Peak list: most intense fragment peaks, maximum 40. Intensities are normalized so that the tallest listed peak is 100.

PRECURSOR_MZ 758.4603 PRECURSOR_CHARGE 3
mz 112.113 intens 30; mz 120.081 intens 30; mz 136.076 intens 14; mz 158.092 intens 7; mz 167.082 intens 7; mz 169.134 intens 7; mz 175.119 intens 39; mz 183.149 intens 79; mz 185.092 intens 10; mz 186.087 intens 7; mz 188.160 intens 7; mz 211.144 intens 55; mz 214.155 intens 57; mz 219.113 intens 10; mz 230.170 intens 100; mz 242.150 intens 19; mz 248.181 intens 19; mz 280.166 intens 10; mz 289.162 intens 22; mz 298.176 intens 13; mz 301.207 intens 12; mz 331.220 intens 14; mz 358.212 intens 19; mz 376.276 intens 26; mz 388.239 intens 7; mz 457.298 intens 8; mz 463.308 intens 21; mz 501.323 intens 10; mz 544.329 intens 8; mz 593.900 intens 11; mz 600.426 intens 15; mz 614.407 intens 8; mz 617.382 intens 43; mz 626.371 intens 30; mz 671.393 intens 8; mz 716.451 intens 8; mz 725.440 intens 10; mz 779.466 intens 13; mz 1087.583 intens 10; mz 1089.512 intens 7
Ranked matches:
1. [+229.1629]-AGVSISIDDLK[+229.1629]VPGSK[+229.1629] - very high, 99%
Mods: a TMT 6/10/11-plex tag on the N-terminus, a TMT 6/10/11-plex tag on K11 and a TMT 6/10/11-plex tag on K16 | Error: -0.9 ppm | Share of listed intensity explained: 31% | Backbone bonds with an ion: 8 of 15 | Residues whose order the peaks leave open: G2-V3, I5-D9, L10-K11, P13-G14
Fragment matches:
230.170  intact tag
301.207  b1
376.276  y1
457.298  b3
463.308  y2
544.329  b4
593.900  y7++
617.382  y4
716.451  y5
779.466  b11++
1087.583  b9

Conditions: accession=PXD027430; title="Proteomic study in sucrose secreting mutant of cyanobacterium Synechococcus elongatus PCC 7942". The sample under study is from Synechococcus elongatus PCC 7942 = FACHB-805. Sample conditions: strain: PCC 7942. Peptides were produced with trypsin as the protease. Run on Q Exactive HF.